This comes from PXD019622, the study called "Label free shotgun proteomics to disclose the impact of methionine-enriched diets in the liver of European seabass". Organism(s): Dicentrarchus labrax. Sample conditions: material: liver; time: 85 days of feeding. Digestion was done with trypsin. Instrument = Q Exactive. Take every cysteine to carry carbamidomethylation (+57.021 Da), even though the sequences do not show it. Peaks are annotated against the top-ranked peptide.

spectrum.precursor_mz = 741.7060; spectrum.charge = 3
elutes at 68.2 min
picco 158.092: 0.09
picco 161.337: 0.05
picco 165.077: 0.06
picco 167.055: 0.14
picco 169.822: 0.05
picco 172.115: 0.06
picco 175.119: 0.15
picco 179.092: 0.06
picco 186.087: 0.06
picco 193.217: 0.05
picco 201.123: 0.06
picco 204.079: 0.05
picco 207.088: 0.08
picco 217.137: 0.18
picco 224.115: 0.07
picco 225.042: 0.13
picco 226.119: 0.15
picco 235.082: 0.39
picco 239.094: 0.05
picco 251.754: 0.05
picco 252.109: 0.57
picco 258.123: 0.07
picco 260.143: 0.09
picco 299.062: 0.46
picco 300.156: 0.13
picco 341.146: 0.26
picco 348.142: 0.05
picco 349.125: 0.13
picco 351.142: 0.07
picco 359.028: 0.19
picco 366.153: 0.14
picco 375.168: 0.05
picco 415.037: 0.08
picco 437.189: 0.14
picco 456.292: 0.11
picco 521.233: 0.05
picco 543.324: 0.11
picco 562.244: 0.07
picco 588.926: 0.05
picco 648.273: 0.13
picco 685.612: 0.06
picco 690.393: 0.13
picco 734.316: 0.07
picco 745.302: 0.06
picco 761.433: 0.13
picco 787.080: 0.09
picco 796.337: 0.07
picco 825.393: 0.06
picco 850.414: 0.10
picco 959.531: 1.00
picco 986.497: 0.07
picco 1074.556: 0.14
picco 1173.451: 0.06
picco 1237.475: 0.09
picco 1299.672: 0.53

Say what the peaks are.
175.119 = y1 +R, 456.292 = y4 +PLA, 543.324 = y5 +S, 690.393 = y6 +F, 761.433 = y7 +A, 959.531 = y9 +PT, 1074.556 = y10 +D, 1299.672 = y12 +PQ, 986.497 = y18^2, 252.109 = b2 +NH, 366.153 = b3 +N, 437.189 = b4 +A, 796.337 = b7 +IDM, 158.092 = y1-NH3, 235.082 = b2-NH3, 348.142 = b3-H2O, 349.125 = b3-NH3, 648.273 = b6-NH3, 224.115 = a2, 186.087 = int(NA), 226.119 = int(PQ), 260.143 = int(MK), 300.156 = int(AID), 341.146 = int(PQD), 375.168 = int(DMK)

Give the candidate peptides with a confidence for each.
NHNAIDMKPQDPTAFSPLAR
Confidence: almost certain
Close rivals: n/a

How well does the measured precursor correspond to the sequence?
Theoretical m/z = 741.7040, thus error = +2.7 ppm.

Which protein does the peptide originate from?
Alpha glucosidase 2 (gaa2, A0A8C4NY26), residues 708 to 727.

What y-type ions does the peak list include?
y1, y4, y5, y6, y7, y9, y10, y12 and y18.